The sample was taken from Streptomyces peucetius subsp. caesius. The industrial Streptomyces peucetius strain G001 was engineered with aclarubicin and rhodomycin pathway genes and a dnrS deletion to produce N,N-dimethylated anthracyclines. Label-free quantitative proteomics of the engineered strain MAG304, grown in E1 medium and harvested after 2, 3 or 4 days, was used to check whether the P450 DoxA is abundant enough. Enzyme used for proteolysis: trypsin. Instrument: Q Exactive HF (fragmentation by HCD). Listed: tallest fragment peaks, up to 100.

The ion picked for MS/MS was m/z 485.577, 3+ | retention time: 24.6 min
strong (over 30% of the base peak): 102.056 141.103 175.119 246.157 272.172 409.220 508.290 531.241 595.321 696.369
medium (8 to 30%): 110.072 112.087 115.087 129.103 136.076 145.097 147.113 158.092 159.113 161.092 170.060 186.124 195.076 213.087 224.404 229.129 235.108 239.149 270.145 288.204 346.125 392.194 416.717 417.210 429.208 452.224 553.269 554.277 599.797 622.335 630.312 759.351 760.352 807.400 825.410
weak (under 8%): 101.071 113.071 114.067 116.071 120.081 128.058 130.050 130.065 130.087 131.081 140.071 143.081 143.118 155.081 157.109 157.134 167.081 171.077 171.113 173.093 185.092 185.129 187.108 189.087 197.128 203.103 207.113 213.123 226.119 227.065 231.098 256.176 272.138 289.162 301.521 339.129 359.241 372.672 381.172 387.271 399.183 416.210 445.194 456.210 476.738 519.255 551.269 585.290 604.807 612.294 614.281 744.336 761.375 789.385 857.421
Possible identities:
1) [+57.0215]-KTEDVETSVYAR - 75%
2) K[+57.0215]TEDVETSVYAR - 10%
The peaks do not settle the modification site.
Protein: DNA-directed RNA polymerase subunit beta' (rpoC, A0ABY6I9X6)
Location: 907-918
Protein's organism: Streptomyces peucetius
Assigned peaks, assuming the first:
102.056 → E immonium
112.087 → R-NH3 immonium
136.076 → Y immonium
157.109 → y1-H2O+
158.092 → y1-NH3+
159.113 → SV-CO internal
161.092 → TS-CO internal
171.077 → TS-H2O internal
175.119 → y1+
186.124 → b1+
187.108 → SV internal
189.087 → TS internal
203.103 → TE-CO internal
207.113 → YA-CO internal
213.087 → TE-H2O internal
229.129 → y2-NH3+
231.098 → TE internal
235.108 → YA internal
246.157 → y2+
270.145 → b2-NH3+
289.162 → y5-H2O++
346.125 → TED internal
392.194 → y3-NH3+
399.183 → b3-NH3+
409.220 → y3+
416.210 → b3+
445.194 → TEDV internal
508.290 → y4+
531.241 → b4+
595.321 → y5+
612.294 → b5-H2O+
630.312 → b5+
696.369 → y6+
759.351 → b6+
807.400 → y7-H2O+
825.410 → y7+